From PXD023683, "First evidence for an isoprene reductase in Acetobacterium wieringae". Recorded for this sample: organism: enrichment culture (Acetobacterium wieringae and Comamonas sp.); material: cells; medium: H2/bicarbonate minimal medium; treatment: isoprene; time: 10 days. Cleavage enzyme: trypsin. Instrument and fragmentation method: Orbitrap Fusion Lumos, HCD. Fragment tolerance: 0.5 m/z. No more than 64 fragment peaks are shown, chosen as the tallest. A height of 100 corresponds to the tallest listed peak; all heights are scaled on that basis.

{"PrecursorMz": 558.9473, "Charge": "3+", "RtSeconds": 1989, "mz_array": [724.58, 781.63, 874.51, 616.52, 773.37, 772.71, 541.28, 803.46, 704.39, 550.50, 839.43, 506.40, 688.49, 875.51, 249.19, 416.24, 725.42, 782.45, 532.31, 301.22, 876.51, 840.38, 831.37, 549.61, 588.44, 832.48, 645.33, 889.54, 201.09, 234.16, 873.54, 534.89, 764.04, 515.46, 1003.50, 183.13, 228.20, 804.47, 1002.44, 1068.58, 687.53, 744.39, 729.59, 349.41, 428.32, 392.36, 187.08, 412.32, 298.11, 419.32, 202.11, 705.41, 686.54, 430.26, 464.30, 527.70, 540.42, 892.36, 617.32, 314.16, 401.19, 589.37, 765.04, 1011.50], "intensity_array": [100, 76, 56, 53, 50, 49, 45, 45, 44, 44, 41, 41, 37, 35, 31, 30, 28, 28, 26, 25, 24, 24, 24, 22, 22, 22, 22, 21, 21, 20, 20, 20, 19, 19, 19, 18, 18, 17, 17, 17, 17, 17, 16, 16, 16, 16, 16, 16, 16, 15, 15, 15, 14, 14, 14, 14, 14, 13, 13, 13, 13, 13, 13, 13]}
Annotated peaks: [(419.32, "y3 +LMR"), (532.31, "y4 +I"), (704.39, "y6 +GD"), (803.46, "y7 +V"), (874.51, "y8 +A"), (1011.50, "y9 +H"), (506.40, "y9^2"), (1068.58, "y10 +G"), (534.89, "y10^2"), (616.52, "y11^2 +Y"), (724.58, "y13^2 +SE"), (781.63, "y14^2 +N"), (228.20, "b2 +IN"), (298.11, "b3-NH3"), (392.36, "b7-H2O^2"), (401.19, "b7^2 or y3-H2O"), (705.41, "y6 iso1"), (804.47, "y7 iso1"), (875.51, "y8 iso1")]
Top candidate: INSEYGHAVGDILMR
P(correct): 99%
Error: +0.3 ppm; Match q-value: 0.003; Order not shown by the fragments: S3-E4, G10-D11, L13-R15